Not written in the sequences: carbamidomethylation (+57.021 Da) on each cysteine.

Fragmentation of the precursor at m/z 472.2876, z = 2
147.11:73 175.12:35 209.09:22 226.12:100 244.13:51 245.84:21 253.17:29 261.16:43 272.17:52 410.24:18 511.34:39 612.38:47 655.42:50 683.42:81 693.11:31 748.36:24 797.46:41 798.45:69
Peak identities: y1 +K 147.11; y2 +N 261.16; b4 511.34; b5 +T 612.38; b6 +A 683.42; b7 +N 797.46; y2-NH3 244.13; b2-NH3 253.17; a6 655.42
Putative peptide: IRQITANK
P(correct): 0.99
PTMs: none
Theoretical neutral mass: 942.5611 Da
Mass error: -0.4 ppm
Bond coverage: 4 of 7
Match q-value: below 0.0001
Protein: Dihydrolipoyllysine-residue acetyltransferase component of pyruvate dehydrogenase complex (dlaT, P9WIS7)
Species: Mycobacterium tuberculosis
Neutral mass: 942.561 Da

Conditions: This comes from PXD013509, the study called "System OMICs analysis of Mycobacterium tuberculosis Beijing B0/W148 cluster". Origin (species): Mycobacterium tuberculosis. Sample details: material: cells; medium: Middlebrook 7H9 with OADC; extract: whole-cell lysate, in-gel trypsin digest. Protein cleavage by trypsin. The mass spectrometer used for acquisition was Q Exactive.